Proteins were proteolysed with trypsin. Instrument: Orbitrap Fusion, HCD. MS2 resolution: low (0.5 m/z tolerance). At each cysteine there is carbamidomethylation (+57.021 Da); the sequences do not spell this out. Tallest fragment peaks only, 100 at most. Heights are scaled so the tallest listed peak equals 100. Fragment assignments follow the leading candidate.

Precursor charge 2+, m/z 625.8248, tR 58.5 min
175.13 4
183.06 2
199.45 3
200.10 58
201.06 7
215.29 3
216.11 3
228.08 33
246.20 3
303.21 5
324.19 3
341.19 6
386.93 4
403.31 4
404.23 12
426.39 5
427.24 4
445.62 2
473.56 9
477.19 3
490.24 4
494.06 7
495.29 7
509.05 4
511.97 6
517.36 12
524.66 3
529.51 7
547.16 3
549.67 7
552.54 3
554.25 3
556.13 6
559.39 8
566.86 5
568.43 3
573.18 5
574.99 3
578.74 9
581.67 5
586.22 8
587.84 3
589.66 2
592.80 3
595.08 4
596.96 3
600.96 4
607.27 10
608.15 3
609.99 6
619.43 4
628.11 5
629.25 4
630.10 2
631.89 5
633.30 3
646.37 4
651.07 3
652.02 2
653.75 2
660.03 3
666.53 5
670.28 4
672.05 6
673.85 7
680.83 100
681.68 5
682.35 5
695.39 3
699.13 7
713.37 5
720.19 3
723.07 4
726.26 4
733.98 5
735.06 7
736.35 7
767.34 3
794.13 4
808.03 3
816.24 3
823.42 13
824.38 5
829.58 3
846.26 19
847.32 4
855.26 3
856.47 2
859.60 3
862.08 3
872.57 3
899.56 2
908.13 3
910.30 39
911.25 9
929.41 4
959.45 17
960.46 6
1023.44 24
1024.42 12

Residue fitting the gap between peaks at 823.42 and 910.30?
The two peaks differ by 86.88; this matches serine (S), residue mass 87.03.

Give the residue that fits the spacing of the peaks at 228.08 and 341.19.
Between the peaks lies a gap of 113.11, matching leucine or isoleucine (L/I), for which the residue mass is 113.08.

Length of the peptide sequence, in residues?
11 residues in total.

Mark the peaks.
- y(1) +R, 175.13
- y(2) +A, 246.20
- y(5) +LTM(+15.99), 607.27
- y(6) +E, 736.35
- y(7) +S, 823.42
- y(8) +S, 910.30
- y(9) +I, 1023.44
- b(2) +NI, 228.08
- b(3) +I, 341.19
- y(4)-NH3, 477.19
- b(3)-NH3, 324.19
- a(2), 200.10
- y(5) 13C, 608.15
- y(7) 13C, 824.38
- y(8) 13C, 911.25
- y(9) 13C, 1024.42

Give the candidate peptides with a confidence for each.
{"NIISSELTM(+15.99)AR": 0.99}

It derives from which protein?
Uncharacterized protein (HMPREF0389_00414, D6GS58), residues 212 to 222.

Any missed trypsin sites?
Missed cleavages: none.

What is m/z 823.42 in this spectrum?
The peak at m/z 823.42 is y(7): the last 7 residues (SELTMAR), charge 1+.